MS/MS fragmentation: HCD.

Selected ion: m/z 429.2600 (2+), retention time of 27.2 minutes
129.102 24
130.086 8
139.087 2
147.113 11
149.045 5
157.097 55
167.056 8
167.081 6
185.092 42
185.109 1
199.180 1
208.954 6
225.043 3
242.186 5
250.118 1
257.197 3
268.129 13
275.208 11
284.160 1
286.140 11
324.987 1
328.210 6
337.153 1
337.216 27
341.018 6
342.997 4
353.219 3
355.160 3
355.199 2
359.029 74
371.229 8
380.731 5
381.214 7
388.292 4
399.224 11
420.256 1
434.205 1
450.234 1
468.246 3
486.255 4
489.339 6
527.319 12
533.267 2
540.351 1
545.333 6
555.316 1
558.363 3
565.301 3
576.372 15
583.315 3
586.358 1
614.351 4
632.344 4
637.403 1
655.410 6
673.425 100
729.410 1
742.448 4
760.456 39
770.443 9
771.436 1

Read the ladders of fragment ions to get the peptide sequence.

Precursor neutral mass is 856.505 Da (m/z 429.2600, charge state 2+).

The y ions, taken from the C-terminus, build up from water plus a proton (19.018):
y1 147.113: +128.095 = K
y2 275.208: +128.095 = K
y3 388.292: +113.084 = L/I
y4 489.339: +101.047 = T
y5 576.372: +87.033 = S
y6 673.425: +97.053 = P
y7 760.456: +87.031 = S
Whole peptide (MH+) minus the last y ion: 97.06 = P

b series, N-terminal end first, starting from the mass of a proton (1.007):
b2 185.092: +184.085 = maybe P + S; order not shown
b? 583.315: +398.223 = a gap, left open
Step from the final b ion to the whole peptide (MH+ - H2O): 256.19 = possibly K + K

The matching peptide is PSPSTLKK; 856.502 Da is its calculated mass. The mass differences alone cannot distinguish L from I.

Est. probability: 99%
Fragment matches:
| m/z | ion |
|---|---|
| 129.102 | y1-18 |
| 130.086 | y1-17 |
| 147.113 | y1 |
| 157.097 | a2 |
| 167.081 | b2-18 |
| 185.092 | b2 |
| 242.186 | int. LK |
| 257.197 | y2-18 |
| 268.129 | int. PST-18 |
| 275.208 | y2 |
| 286.140 | int. PST |
| 328.210 | y6-18(2+) |
| 337.216 | y6(2+) |
| 380.731 | y7(2+) |
| 388.292 | y3 |
| 399.224 | int. PSTL |
| 420.256 | precursor-18(2+) |
| 489.339 | y4 |
| 527.319 | int. PSTLK |
| 555.316 | a6 |
| 558.363 | y5-18 |
| 565.301 | b6-18 |
| 576.372 | y5 |
| 583.315 | b6 |
| 655.410 | y6-18 |
| 673.425 | y6 |
| 742.448 | y7-18 |
| 760.456 | y7 |